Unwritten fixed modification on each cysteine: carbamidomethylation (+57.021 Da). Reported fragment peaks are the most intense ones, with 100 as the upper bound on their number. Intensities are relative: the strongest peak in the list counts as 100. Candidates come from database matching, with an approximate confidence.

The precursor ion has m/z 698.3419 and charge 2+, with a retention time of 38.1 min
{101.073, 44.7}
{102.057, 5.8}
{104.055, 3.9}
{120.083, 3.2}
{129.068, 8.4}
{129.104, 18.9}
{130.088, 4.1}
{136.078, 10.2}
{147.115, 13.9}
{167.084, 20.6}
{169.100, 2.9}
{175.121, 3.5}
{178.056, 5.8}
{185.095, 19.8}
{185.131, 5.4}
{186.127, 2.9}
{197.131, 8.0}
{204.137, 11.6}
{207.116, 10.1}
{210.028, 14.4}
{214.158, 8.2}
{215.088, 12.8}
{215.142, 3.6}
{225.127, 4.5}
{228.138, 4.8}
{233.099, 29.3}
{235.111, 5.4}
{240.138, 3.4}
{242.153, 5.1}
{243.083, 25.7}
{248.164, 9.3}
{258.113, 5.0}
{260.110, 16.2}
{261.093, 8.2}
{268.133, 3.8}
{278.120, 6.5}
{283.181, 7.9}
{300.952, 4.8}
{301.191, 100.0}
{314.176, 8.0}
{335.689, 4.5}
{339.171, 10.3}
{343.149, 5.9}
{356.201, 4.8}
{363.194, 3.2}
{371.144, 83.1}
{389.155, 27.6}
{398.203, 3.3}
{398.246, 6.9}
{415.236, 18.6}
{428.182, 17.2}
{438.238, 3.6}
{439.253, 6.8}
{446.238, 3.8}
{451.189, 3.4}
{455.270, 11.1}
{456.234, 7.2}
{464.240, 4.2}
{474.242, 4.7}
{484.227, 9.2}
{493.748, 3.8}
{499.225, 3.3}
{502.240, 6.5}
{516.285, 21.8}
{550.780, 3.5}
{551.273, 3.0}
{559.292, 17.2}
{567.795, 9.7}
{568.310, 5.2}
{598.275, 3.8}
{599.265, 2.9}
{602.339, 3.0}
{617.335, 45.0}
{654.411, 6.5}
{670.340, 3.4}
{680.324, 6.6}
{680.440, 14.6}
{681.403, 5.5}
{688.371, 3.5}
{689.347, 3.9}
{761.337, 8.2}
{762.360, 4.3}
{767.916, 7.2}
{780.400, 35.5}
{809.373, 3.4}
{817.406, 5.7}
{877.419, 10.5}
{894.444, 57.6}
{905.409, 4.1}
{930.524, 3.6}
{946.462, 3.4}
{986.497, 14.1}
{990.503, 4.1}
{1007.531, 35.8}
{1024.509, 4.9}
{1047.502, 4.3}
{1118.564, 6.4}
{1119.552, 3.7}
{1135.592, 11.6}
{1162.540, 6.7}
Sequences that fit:
1) EMQLNYTTNPGK | firm
Mods: none
Calculated mass: 1394.6500 Da
Matched intensity: 65%
Cleavages seen: 10 of 11
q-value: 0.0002
Stretches of unproven order: E1-M2
Peak identities: 101.07 is immonium Q; 102.06 is a1; 104.06 is immonium M; 129.10 is y1-18; 130.09 is y1-17; 136.08 is immonium Y; 147.12 is y1; 186.13 is y2-18; 204.14 is y2; 214.16 is QL-28 internal; 228.14 is LN internal; 233.10 is a2; 242.15 is QL internal; 243.08 is b2-18; 260.11 is MQ internal; 261.09 is b2; 278.12 is NY internal; 283.18 is y3-18; 301.19 is y3; 356.20 is QLN internal; 371.14 is b3-18; 389.16 is b3; 415.24 is y4; 474.24 is a4; 484.23 is b4-18; 502.24 is b4; 516.29 is y5; 559.29 is y10-18^2; 598.28 is b5-18; 617.34 is y6; 761.34 is b6-18; 780.40 is y7; 877.42 is y8-17; 894.44 is y8; 990.50 is y9-17; 1007.53 is y9; 1118.56 is y10-17; 1135.59 is y10

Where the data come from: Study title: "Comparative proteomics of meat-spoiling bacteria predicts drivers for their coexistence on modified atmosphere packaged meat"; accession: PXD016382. Sample details: material: bacterial cells; medium: meat simulation medium; time: exponential growth phase. Proteins were subjected to digestion with trypsin. Fragmentation was carried out by HCD, with Q Exactive HF-X as the instrument.